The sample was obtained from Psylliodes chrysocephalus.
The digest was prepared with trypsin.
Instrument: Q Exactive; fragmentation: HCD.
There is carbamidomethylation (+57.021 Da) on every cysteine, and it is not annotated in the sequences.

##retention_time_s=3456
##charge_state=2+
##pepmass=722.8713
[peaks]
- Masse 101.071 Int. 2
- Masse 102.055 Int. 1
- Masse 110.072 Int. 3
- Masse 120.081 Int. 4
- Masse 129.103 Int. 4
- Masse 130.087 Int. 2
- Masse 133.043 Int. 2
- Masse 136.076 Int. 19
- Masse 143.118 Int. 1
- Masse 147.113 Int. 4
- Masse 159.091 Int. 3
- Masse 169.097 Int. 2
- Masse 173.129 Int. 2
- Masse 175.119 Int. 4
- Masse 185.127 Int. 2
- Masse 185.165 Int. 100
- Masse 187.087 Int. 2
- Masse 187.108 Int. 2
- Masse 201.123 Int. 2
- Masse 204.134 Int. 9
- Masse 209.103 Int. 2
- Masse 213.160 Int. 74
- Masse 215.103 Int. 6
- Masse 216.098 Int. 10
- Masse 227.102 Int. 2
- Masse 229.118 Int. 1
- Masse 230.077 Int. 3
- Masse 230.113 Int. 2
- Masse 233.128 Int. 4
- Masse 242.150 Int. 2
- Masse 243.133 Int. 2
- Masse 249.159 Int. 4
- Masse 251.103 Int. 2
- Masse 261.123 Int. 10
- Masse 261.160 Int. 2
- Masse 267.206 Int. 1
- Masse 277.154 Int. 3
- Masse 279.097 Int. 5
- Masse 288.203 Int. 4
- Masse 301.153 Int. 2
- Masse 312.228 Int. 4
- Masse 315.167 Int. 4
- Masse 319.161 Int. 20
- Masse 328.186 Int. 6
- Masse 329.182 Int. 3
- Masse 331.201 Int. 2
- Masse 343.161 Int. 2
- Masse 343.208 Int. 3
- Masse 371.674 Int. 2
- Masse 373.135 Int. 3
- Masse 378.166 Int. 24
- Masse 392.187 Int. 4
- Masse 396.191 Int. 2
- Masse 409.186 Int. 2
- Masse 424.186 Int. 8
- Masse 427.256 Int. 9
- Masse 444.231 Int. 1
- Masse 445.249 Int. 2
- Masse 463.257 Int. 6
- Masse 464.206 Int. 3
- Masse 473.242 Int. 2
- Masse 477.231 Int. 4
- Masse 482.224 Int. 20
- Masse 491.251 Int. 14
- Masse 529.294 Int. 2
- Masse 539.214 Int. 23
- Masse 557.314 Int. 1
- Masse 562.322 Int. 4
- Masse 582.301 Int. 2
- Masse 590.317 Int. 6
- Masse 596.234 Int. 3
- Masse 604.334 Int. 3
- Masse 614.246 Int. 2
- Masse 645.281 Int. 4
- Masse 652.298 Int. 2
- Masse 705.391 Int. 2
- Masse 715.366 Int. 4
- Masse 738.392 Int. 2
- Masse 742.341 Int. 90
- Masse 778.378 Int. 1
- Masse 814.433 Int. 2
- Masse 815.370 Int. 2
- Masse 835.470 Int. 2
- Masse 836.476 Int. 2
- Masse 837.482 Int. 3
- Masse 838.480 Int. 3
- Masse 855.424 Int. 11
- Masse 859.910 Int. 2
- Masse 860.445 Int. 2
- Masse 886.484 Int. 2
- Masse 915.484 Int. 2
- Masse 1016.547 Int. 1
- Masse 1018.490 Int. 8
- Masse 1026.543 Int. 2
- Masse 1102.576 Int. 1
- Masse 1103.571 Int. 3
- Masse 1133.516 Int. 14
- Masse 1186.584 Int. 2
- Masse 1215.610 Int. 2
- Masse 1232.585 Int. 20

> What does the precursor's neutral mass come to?
1443.728 Da, i.e. (m/z − 1.00728) × 2.

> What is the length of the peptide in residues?
Peptide length = 12 residues.

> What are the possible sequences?
VIVDYIPYYN[Deamidated]GK [confident]

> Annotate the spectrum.
129.103: y1-H2O | 130.087: y1-NH3 | 136.076: Y immonium | 147.113: y1 | 185.165: a2 | 187.108: y2-NH3 | 204.134: y2 | 213.160: b2 | 215.103: VD internal | 233.128: PY-CO internal | 249.159: YI-CO internal | 251.103: DY-CO internal | 261.123: PY internal | 277.154: YI internal | 279.097: DY internal | 301.153: y3-H2O | 312.228: b3 | 319.161: y3 | 328.186: IVD internal | 371.674: y6^2+ | 378.166: VDY internal | 424.186: PYY internal | 427.256: b4 | 482.224: y4 | 491.251: IVDY internal | 539.214: PYYN[Deamidated] internal | 562.322: a5 | 590.317: b5 | 596.234: PYYN[Deamidated]G internal | 742.341: y6 | 855.424: y7 | 1018.490: y8 | 1133.516: y9 | 1232.585: y10

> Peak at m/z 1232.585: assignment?
The peak at m/z 1232.585 belongs to y10, i.e. the last 10 residues (VDYIPYYNGK), charge 1+.

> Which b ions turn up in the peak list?
b2, b3, b4 and b5.

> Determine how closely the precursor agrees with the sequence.
The theoretical m/z is 722.8716, which gives an error of -0.4 ppm.

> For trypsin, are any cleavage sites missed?
None were missed.